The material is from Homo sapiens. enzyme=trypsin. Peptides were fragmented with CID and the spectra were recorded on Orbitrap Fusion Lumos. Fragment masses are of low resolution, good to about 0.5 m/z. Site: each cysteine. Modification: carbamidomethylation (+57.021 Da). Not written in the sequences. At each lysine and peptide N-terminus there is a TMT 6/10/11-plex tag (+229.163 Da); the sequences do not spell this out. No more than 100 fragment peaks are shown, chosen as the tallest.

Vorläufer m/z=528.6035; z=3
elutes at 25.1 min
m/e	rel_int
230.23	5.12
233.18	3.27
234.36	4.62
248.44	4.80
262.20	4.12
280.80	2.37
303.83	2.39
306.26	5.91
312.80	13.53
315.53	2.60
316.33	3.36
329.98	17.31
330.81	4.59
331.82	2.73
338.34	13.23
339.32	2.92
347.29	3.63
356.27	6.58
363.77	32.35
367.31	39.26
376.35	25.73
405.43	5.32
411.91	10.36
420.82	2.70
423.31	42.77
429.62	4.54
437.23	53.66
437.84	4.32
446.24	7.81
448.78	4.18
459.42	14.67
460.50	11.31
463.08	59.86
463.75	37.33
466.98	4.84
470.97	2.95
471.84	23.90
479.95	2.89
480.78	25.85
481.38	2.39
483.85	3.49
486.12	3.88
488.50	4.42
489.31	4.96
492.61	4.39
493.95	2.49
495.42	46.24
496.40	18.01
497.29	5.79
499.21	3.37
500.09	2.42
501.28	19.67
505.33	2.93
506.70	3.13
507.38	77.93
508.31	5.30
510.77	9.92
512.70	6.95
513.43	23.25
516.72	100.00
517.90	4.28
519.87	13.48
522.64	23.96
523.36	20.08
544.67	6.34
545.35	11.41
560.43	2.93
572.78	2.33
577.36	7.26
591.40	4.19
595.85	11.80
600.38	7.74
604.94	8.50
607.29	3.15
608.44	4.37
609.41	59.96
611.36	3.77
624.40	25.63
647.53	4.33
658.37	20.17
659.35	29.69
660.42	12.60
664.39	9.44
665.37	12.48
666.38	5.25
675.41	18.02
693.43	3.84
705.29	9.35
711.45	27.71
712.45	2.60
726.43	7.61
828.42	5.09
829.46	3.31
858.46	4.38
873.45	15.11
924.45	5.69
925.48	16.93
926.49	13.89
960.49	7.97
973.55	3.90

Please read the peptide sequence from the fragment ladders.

The precursor appears at m/z 528.6035 with charge 3+; its neutral mass is 1582.789 Da.

Here is the y series, read from the C-terminus and starting from water plus a proton (19.018):
y1 376.35: +357.33 = K(+229.16)
y2 523.36: +147.01 = possibly F, or M(+15.99)
y3 624.40: +101.04 = T
y4 711.45: +87.05 = S
y5 858.46: +147.01 = F
y6 973.55: +115.09 = D
Mass difference, last y ion to MH+: 610.25 = an open gap

b ladder (N-terminus first), start = proton (1.007):
b1 367.31: +366.30 = H with the terminal +229.16
b3 611.36: +244.05 = a gap that fits D + E, or F + P, or L/I + M, or M(+15.99) + P (order open)
b4 726.43: +115.07 = D
b5 873.45: +147.02 = F
b6 960.49: +87.04 = S
How far from the last b ion to MH+ minus water? 605.30 = an open gap

These singly charged ions give only part of the sequence: H<244.05>DFST<147.01>K.

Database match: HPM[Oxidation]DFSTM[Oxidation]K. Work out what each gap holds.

- PM[Oxidation]: calculated 244.088, observed 244.05
- M[Oxidation]: calculated 147.035, observed 147.01
The peptide's calculated mass is 1582.789 Da.

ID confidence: 99%
Ions assigned: 376.35 -> y1 | 523.36 -> y2 | 624.40 -> y3 | 312.80 -> y3²⁺ | 711.45 -> y4 | 356.27 -> y4²⁺ | 858.46 -> y5 | 973.55 -> y6 | 609.41 -> y8²⁺ | 367.31 -> b1 | 611.36 -> b3 | 726.43 -> b4 | 363.77 -> b4²⁺ | 873.45 -> b5 | 437.23 -> b5²⁺ | 960.49 -> b6 | 480.78 -> b6²⁺ | 604.94 -> b8²⁺ | 505.33 -> y2-H2O | 471.84 -> b6-H2O²⁺ | 595.85 -> b8-H2O²⁺ | 712.45 -> y4 iso1